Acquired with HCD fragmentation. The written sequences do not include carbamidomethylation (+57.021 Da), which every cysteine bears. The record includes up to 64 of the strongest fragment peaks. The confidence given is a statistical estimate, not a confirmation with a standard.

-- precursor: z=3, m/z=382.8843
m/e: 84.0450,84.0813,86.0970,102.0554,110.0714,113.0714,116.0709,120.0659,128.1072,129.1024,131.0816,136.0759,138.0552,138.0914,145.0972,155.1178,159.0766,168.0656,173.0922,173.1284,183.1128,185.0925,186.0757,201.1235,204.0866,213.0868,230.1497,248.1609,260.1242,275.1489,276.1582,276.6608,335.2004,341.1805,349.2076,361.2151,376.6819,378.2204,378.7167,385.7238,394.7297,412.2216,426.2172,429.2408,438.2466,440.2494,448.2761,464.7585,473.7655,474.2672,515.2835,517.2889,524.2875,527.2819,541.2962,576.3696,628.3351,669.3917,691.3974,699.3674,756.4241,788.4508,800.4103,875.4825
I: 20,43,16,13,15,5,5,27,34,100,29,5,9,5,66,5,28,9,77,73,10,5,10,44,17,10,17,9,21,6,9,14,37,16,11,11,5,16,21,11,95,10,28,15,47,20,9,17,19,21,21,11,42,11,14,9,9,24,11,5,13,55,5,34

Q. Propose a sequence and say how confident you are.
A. {"VTASPDKVTKT": "confident, 99%"}

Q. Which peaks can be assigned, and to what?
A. immonium K-NH3 (84.0813), y1-H2O (102.0554), y2-NH3 2+ (116.0709), y1 (120.0659), AS-CO internal (131.0816), TA-CO internal (145.0972), AS internal (159.0766), TA internal (173.0922), a2 (173.1284), b2-H2O (183.1128), SP internal (185.0925), b2 (201.1235), PD internal (213.0868), y2-H2O (230.1497), y2 (248.1609), TAS internal (260.1242), b4-H2O (341.1805), y3 (349.2076), y7-H2O 2+ (385.7238), y7 2+ (394.7297), y8-H2O 2+ (429.2408), y8 2+ (438.2466), PDKV internal (440.2494), y4 (448.2761), y9-H2O 2+ (464.7585), y9 2+ (473.7655), y9 2+ isotope (474.2672), y10-H2O 2+ (515.2835), y10 2+ (524.2875), PDKVT internal (541.2962), y5 (576.3696), PDKVTK internal (669.3917), y6 (691.3974), b7 (699.3674), y7 (788.4508), y8 (875.4825)

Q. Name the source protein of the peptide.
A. Chordin-like protein 2 (CHRDL2, Q6WN34), residues 419 to 429.

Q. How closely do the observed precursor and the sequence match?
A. The calculated m/z equals 382.8837; accordingly, the error equals +1.6 ppm.